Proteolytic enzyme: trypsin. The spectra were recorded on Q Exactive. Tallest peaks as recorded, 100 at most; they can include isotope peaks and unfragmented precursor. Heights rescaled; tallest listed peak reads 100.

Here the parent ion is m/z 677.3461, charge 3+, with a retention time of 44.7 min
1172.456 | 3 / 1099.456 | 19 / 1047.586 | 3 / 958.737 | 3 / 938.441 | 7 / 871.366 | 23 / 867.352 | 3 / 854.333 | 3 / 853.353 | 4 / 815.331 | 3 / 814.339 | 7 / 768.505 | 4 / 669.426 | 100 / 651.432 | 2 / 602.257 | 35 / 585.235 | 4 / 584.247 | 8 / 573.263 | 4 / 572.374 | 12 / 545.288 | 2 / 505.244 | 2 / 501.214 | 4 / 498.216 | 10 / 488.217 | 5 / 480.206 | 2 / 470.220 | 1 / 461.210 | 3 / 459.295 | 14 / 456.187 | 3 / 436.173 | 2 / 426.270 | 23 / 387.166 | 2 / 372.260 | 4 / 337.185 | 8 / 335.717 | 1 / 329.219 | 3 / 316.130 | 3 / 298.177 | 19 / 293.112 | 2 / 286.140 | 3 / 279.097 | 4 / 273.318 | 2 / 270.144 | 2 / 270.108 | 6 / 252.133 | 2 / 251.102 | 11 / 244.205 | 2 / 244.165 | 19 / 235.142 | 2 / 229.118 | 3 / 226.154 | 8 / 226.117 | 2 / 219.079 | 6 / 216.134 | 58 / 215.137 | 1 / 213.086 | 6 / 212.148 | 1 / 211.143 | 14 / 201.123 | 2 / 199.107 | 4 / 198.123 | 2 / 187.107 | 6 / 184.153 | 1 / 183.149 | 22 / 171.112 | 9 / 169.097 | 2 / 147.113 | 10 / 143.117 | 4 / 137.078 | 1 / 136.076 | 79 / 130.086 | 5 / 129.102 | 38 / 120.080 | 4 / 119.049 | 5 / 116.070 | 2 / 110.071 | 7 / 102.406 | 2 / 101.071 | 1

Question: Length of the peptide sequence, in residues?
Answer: A total of 19 residues.

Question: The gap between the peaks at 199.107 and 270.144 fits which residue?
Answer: Measured gap 71.037 versus residue mass 71.037: a match to alanine (A).

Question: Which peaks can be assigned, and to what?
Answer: y1 147.113, y2 244.165, y3 372.260, y4 459.295, y5 572.374, y6 669.426, y7 768.505, b2 199.107, b3 270.144, b5 488.217, b6 602.257, b8 814.339, b9 871.366, b11 1099.456, y1-H2O 129.102, y1-NH3 130.086, y2-H2O 226.154, b3-H2O 252.133, b6-H2O 584.247, b6-NH3 585.235, b9-H2O 853.353, b9-NH3 854.333, a2 171.112, PA internal 169.097, PI-CO internal 183.149, SK-H2O internal 198.123, IS internal 201.123, PI internal 211.143, PD internal 213.086, SK internal 216.134, AM(ox) internal 219.079, ID internal 229.118, DY-CO internal 251.102, PDG internal 270.108, DY internal 279.097, DGI internal 286.140, PIS internal 298.177, PAM(ox) internal 316.130, ISK internal 329.219, PAM(ox)A internal 387.166, PISK internal 426.270, PDGID internal 498.216, PAM(ox)AN internal 501.214, imm(Y) 136.076, imm(Y) iso1 137.078, PI-CO internal iso1 184.153, PI internal iso1 212.148

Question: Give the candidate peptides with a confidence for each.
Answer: TPAM(ox)ANPDGIDYVPISKPK
Match probability: 0.98

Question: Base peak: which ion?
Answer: At m/z 669.426: y6, corresponding to the last 6 residues (PISKPK), charge 1+.